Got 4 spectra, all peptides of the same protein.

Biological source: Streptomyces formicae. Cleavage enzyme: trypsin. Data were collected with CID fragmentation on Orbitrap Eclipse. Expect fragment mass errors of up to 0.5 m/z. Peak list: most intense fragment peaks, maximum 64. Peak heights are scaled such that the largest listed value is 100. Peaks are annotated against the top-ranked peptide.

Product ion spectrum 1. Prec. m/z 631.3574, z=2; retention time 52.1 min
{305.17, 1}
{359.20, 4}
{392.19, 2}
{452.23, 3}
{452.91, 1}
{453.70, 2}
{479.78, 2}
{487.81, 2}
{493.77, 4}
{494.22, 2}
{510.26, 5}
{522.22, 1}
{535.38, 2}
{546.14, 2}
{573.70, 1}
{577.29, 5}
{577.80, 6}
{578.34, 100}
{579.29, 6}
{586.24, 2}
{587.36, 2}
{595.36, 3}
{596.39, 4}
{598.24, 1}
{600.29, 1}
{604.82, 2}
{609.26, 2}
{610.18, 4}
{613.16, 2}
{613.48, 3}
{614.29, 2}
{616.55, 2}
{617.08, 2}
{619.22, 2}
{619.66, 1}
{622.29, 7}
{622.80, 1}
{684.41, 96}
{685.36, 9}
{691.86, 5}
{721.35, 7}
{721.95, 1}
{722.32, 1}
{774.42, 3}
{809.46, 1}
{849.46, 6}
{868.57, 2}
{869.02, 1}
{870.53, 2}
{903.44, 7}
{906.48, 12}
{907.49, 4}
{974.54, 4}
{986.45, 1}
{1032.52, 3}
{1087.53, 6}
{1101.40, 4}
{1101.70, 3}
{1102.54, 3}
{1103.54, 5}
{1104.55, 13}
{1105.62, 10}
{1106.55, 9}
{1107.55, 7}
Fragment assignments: [(359.20, "y3 +AIR"), (684.41, "y6 +PVE"), (392.19, "b1 +[TMTpro]-S"), (578.34, "b3 +AD"), (774.42, "b5 +PV"), (903.44, "b6 +E"), (974.54, "b7 +A"), (1087.53, "b8 +I"), (622.29, "prec-H2O++"), (579.29, "b3 iso1"), (685.36, "y6 iso1")]
Top hit: [TMTpro]-SADPVEAIR, probability 99%

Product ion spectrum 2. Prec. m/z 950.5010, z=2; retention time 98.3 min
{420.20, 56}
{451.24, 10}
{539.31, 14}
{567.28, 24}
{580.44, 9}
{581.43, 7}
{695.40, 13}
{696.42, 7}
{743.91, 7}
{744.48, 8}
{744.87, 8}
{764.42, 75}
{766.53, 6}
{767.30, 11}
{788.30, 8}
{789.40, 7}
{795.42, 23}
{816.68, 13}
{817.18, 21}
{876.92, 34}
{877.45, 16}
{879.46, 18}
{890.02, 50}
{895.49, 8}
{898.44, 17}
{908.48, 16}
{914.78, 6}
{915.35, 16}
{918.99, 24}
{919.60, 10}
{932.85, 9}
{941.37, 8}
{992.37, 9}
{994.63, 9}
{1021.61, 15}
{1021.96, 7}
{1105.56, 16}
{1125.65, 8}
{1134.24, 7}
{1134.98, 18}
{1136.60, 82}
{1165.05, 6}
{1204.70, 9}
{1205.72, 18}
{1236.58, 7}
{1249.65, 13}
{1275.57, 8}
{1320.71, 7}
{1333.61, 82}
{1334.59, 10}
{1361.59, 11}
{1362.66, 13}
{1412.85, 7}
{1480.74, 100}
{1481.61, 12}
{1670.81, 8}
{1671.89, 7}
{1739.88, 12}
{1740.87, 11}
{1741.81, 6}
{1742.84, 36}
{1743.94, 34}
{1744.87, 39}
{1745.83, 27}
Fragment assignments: [(764.42, "y6"), (879.46, "y7 +D"), (992.37, "y8 +I"), (1105.56, "y9 +L"), (1236.58, "y10 +M"), (1333.61, "y11 +P"), (1480.74, "y12 +F"), (420.20, "b1 +[TMTpro]-D"), (567.28, "b2 +F"), (795.42, "b4 +PM"), (908.48, "b5 +L"), (1021.61, "b6 +I"), (1136.60, "b7 +D"), (1249.65, "b8 +L"), (1412.85, "b9 +Y"), (539.31, "a2"), (767.30, "a4"), (941.37, "prec-H2O++"), (1334.59, "y11 iso1"), (1481.61, "y12 iso1")]
Top hit: [TMTpro]-DFPMLIDLYQQGR, probability 99%

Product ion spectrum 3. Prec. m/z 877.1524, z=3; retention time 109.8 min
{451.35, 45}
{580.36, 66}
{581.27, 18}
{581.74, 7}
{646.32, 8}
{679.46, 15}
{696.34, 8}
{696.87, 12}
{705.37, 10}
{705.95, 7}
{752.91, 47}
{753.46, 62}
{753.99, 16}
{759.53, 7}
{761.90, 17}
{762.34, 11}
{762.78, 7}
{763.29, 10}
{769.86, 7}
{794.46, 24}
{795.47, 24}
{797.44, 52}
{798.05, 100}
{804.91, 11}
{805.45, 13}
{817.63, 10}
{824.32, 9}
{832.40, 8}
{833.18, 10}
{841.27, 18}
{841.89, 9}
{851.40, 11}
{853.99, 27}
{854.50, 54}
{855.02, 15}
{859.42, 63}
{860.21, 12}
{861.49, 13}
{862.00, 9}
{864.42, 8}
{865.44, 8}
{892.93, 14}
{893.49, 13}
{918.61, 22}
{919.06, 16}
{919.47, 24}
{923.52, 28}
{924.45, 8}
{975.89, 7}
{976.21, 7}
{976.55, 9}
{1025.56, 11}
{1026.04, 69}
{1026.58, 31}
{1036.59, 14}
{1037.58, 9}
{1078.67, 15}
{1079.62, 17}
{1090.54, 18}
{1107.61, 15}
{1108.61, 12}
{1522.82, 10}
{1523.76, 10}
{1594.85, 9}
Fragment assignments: [(451.35, "y1 +K[TMTpro]"), (580.36, "y2 +E"), (679.46, "y3 +V"), (794.46, "y4 +D"), (923.52, "y5 +E"), (1036.59, "y6 +L"), (1107.61, "y7 +A"), (832.40, "b5"), (1078.67, "b7 +FV"), (705.37, "b10++ +TET"), (1522.82, "b11 +I"), (761.90, "b11++"), (797.44, "b12++ +A"), (853.99, "b13++ +L"), (918.61, "b14++ +E"), (976.21, "b15++ +D"), (1026.04, "b16++ +V"), (752.91, "b11-H2O++"), (1090.54, "b17++ or y7-NH3"), (581.27, "y2 iso1"), (924.45, "y5 iso1"), (1037.58, "y6 iso1"), (1108.61, "y7 iso1"), (1523.76, "b11 iso1")]
Top hit: [TMTpro]-LDLDAFVTETIALEDVEK[TMTpro], probability 99%

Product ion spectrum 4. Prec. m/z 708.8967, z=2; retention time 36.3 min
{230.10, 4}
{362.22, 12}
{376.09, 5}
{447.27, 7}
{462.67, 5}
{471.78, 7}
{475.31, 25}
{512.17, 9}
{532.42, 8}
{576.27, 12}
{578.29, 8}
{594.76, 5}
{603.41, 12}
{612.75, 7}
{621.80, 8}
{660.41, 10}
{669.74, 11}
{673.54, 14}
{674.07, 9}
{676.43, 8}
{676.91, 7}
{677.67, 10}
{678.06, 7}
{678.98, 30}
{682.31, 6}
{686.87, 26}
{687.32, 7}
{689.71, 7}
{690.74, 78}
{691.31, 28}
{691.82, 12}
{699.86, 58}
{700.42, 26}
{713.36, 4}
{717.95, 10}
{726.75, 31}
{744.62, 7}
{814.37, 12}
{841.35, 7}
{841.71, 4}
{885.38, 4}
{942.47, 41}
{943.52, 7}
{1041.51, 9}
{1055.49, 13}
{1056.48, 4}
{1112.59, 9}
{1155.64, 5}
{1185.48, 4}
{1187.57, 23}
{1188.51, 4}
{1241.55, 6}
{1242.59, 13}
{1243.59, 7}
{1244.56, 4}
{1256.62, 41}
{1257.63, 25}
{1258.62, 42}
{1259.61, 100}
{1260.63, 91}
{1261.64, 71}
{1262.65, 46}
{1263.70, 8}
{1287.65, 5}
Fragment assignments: [(376.09, "y3 +NSR"), (576.27, "y5 +TV"), (713.36, "y6 +H"), (814.37, "y7 +T"), (885.38, "y8 +A"), (942.47, "y9 +G"), (1055.49, "y10 +L"), (362.22, "b1 +[TMTpro]-G"), (532.42, "b3 +LG"), (603.41, "b4 +A"), (841.35, "b6 +TH"), (1041.51, "b8 +TV"), (1155.64, "b9 +N"), (578.29, "b9++"), (1242.59, "b10 +S"), (621.80, "b10++"), (687.32, "b5-NH3"), (447.27, "a2"), (676.43, "a5"), (475.31, "b2 or y4"), (699.86, "prec-H2O++"), (943.52, "y9 iso1"), (1056.48, "y10 iso1"), (1243.59, "b10 iso1")]
Top hit: [TMTpro]-GLGATHTVNSR, probability 99%

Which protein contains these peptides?
Formaldehyde dehydrogenase MscR, NAD/mycothiol-dependent / S-nitrosomycothiol reductase MscR (KY5_7790, A0A291QMM6).

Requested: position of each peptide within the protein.
GLGATHTVNSR (222-232), SADPVEAIR (233-241), DFPMLIDLYQQGR (314-326), LDLDAFVTETIALEDVEK (327-344).

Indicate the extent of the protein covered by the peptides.
Covered residues: 51/361 (14%).